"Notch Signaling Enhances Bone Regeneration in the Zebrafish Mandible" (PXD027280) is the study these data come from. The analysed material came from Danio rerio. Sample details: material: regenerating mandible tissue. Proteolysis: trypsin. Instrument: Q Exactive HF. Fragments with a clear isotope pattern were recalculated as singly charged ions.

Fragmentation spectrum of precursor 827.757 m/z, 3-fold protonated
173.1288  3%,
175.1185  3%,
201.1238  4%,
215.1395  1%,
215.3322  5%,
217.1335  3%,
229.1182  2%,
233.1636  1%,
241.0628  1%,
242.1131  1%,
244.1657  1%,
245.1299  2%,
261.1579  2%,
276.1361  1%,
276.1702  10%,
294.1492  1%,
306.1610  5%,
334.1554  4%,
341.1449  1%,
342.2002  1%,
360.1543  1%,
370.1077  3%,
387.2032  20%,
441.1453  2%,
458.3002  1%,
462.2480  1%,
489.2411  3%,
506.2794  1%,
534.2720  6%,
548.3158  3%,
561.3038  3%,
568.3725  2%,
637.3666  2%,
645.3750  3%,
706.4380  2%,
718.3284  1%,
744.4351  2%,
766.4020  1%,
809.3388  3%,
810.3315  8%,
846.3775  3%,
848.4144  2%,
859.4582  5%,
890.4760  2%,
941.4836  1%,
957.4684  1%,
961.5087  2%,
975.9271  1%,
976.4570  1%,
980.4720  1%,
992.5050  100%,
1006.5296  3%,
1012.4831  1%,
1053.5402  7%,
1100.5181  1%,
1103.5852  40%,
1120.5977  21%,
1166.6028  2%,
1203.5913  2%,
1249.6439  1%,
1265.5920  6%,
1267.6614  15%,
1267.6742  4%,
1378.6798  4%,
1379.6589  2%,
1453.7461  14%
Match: GDQPSHILLSC[Carbamidomethyl]GIPFDVATNALR, 90%
Mods: carbamidomethylation on C11; Theoretical neutral mass: 2480.2482 Da; Backbone bonds with an ion: 7 of 22; Protein match: Selenocysteine lyase (scly, A8WFT4); Location: 398-420; Protein's organism: Danio rerio; Measured neutral mass: 2480.249 Da; Order not fixed by the main ion series: G1-L9, S10-G12, V17-L22
Peak assignments: 175.1185 is y_1 | 744.4351 is y_7 | 859.4582 is y_8 | 1006.5296 is y_9 | 1103.5852 is y_10 | 961.5087 is b_9 | 1265.5920 is b_12 | 1378.6798 is b_13